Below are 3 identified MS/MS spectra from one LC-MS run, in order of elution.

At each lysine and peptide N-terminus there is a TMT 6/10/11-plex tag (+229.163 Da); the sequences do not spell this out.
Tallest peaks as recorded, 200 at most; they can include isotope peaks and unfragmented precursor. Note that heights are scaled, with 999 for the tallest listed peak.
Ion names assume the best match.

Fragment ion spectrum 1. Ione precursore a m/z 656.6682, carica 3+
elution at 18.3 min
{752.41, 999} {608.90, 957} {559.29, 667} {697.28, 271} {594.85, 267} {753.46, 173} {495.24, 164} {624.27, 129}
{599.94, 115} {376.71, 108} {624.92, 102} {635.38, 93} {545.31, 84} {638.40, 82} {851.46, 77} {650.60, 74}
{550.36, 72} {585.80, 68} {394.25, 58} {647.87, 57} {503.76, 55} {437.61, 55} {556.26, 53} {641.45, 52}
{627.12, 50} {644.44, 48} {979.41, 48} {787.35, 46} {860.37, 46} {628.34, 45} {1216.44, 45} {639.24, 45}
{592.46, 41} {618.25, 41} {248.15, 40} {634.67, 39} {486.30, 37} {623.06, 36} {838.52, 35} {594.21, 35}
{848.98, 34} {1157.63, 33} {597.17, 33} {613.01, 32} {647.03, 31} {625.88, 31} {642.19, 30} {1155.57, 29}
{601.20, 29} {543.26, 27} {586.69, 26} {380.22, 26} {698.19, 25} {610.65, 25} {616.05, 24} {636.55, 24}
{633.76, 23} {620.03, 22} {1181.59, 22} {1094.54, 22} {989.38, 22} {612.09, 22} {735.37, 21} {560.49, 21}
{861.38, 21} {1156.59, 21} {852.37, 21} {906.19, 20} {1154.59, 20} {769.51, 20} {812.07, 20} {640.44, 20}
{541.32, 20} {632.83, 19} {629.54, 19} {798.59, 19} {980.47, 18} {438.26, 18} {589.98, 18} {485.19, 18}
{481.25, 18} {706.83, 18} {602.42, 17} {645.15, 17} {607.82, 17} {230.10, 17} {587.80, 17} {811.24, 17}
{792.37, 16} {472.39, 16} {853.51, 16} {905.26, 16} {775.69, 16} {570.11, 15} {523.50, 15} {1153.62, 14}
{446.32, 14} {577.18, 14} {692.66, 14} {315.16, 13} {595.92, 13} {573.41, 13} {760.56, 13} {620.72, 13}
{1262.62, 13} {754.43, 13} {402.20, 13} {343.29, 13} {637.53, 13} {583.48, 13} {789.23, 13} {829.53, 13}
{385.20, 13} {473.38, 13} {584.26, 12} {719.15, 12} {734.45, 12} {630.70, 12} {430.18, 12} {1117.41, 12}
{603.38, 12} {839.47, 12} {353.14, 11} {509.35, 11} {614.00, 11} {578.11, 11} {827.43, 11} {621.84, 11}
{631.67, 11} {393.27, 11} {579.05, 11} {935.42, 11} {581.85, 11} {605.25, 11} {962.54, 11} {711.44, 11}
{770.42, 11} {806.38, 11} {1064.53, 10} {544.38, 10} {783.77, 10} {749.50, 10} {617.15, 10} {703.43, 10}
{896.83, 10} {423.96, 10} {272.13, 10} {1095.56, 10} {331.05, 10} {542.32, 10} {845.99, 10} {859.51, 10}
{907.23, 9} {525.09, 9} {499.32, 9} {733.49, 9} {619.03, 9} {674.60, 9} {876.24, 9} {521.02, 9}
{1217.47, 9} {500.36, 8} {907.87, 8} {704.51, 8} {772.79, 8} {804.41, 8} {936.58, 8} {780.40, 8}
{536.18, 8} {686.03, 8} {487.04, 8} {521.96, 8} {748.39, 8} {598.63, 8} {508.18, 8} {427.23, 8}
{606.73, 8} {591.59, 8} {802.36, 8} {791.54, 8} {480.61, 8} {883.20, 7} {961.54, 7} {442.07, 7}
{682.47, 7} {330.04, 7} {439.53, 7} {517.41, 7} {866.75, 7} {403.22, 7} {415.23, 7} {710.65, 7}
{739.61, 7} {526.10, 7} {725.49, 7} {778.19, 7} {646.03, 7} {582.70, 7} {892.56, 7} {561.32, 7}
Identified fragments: y5 556.26; y7 752.41; y7²⁺ 376.71; y8 851.46; y9 979.41; y10 1094.54; y11 1181.59; b4 787.35; b6 989.38; b6²⁺ 495.24; b7²⁺ 559.29; b8 1216.44; b8²⁺ 608.90; b13²⁺ 848.98; y6-NH3 638.40; b8-H2O²⁺ 599.94; y6-NH3+i 639.24; y7+i 753.46; y8+i 852.37; y9+i 980.47; y10+i 1095.56; b8+i 1217.47
Potential peptides:
1. M(diox)QEHSDQVPVGNIPR - very likely

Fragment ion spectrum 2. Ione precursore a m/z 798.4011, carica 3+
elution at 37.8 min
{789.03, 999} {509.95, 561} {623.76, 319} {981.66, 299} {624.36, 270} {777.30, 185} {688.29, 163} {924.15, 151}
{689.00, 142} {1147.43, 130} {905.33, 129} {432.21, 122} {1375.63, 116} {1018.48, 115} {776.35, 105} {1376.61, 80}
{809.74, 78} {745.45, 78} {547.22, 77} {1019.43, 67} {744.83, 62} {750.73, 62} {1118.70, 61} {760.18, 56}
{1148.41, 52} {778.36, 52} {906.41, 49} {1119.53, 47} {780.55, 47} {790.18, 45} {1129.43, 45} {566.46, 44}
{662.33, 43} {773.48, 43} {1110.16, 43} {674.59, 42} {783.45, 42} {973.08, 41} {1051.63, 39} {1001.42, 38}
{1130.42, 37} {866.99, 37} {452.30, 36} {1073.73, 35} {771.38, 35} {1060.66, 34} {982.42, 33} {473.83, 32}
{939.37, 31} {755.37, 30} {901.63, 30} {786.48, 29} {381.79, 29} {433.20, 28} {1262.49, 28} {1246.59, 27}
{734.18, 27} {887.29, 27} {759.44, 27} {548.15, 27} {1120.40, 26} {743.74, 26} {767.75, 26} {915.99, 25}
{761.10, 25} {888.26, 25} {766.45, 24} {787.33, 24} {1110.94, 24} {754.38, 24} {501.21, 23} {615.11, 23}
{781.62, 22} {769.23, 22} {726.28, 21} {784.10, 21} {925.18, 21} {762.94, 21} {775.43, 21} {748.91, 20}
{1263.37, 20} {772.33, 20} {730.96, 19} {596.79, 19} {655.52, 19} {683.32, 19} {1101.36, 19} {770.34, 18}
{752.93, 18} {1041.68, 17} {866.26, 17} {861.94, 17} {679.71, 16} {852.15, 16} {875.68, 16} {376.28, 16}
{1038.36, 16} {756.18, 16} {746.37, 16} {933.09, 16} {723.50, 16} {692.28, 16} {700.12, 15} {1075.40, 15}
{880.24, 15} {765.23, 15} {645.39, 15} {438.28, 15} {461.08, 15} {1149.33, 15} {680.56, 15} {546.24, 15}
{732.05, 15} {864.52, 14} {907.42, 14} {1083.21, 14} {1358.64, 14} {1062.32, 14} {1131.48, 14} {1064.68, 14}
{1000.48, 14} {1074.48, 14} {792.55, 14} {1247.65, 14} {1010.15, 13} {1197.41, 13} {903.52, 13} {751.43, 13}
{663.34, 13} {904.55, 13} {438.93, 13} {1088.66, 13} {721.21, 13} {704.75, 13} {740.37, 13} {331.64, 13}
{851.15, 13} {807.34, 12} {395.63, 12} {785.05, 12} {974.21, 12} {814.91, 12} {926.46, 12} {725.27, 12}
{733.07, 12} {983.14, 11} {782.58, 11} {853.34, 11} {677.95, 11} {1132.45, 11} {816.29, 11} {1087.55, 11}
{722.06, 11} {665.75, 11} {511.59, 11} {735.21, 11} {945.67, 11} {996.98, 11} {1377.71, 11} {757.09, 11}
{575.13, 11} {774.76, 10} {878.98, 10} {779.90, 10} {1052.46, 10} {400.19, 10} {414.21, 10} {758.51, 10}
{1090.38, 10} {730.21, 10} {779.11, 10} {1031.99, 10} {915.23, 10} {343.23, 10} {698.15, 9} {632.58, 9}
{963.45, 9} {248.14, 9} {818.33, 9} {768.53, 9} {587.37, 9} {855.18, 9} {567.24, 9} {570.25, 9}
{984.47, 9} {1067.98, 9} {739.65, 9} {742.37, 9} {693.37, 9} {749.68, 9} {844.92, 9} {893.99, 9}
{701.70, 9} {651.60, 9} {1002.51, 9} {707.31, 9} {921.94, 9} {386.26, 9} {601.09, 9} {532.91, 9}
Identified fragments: y4 432.21; y5 547.22; y7 776.35; y8 905.33; y10 1147.43; y11 1262.49; b8 1246.59; b8²⁺ 623.76; b10²⁺ 744.83; b13²⁺ 924.15; b14²⁺ 981.66; b17²⁺ 1110.16; y8-H2O 887.29; y10-H2O 1129.43; y9²⁺ or b6²⁺ 509.95; y12²⁺ or b9²⁺ 688.29; b6 or y9 1018.48; b9 or y12 1375.63; y4+i 433.20; y5+i 548.15; y8+i 906.41; y10+i 1148.41; b8+i 1247.65; y11+i 1263.37
Potential peptides:
1. REFQLDLDEIENDN(deam)GTVR - near certain

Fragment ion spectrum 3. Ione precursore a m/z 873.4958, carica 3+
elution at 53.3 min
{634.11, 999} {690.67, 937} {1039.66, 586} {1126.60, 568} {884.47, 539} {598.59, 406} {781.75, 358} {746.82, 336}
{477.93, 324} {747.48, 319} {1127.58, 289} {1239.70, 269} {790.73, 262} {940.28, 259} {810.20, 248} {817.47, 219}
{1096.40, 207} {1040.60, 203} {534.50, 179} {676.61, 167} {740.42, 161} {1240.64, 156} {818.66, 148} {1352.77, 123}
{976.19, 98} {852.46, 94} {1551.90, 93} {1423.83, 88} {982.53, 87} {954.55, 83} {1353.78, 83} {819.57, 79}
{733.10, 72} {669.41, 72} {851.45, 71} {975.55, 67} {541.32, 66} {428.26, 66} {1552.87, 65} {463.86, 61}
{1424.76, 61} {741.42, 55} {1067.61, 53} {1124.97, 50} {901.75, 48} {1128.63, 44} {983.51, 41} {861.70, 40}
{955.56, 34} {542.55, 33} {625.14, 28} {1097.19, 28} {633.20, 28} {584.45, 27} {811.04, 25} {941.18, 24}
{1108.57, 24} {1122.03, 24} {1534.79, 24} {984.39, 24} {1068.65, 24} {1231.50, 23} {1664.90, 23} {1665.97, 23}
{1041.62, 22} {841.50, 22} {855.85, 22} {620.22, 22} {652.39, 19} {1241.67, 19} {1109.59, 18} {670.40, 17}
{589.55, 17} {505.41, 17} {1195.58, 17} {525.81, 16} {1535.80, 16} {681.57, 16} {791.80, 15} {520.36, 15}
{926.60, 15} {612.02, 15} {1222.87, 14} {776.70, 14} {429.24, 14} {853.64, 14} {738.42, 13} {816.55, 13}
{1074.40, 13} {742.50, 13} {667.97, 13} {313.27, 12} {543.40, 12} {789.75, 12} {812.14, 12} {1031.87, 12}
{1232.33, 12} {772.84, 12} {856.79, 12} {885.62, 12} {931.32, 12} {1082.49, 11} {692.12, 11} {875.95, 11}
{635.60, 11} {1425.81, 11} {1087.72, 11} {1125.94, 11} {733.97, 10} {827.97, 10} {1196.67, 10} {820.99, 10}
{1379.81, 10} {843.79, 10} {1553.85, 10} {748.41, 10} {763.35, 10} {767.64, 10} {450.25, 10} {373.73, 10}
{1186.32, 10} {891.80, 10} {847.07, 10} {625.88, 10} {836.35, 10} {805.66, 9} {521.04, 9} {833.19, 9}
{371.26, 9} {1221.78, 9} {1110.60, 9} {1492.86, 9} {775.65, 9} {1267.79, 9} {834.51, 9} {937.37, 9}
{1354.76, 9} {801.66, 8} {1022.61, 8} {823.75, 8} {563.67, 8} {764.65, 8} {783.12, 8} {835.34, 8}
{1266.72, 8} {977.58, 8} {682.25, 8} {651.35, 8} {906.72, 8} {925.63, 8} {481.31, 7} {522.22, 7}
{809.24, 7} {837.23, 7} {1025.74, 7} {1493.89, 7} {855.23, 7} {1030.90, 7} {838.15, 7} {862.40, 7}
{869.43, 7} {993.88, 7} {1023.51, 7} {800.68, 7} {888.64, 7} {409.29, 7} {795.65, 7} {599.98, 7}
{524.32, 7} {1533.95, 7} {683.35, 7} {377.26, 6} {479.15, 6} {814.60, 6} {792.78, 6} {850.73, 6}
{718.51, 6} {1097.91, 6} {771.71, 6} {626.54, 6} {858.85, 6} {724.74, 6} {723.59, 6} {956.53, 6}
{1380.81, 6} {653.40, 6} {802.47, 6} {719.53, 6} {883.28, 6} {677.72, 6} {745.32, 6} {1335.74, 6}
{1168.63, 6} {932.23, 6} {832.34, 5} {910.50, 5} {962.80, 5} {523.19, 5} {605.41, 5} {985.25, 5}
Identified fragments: y4 428.26; y5 541.32; y6 669.41; y7 740.42; y9 982.53; y11 1126.60; y12 1239.70; y12²⁺ 620.22; y13 1352.77; y13²⁺ 676.61; y14 1423.83; y15 1551.90; y16 1664.90; y17²⁺ 901.75; b6 817.47; b7 954.55; b7²⁺ 477.93; b8 1067.61; b8²⁺ 534.50; b9²⁺ 598.59; b10²⁺ 634.11; b11²⁺ 690.67; b12²⁺ 746.82; b13²⁺ 790.73; b16²⁺ 940.28; b17²⁺ 975.55; b19²⁺ 1096.40; y8-H2O 851.45; y8-NH3 852.46; y11-H2O 1108.57; y15-NH3 1534.79; b13-H2O²⁺ 781.75; b14-H2O²⁺ 810.20; y10 or b18²⁺ 1039.66; y4+i 429.24; y6+i 670.40; y7+i 741.42; b6+i 818.66; y8-NH3+i 853.64; b7+i 955.56; y9+i 983.51; b8+i 1068.65; y11-H2O+i 1109.59; y11+i 1127.58; y12+i 1240.64; y13+i 1353.78; y14+i 1424.76; y15-NH3+i 1535.80; y15+i 1552.87; y16+i 1665.97
Potential peptides:
1. FGAQLAHIQALISGIEAQLGD(-h2o)VR - very likely

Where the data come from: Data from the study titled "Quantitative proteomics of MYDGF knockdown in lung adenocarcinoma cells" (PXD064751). The specimen is from Homo sapiens. Protein digestion was performed with trypsin. Spectra from Orbitrap Fusion Lumos, fragmentation method CID. MS2 resolution: low (0.5 m/z tolerance).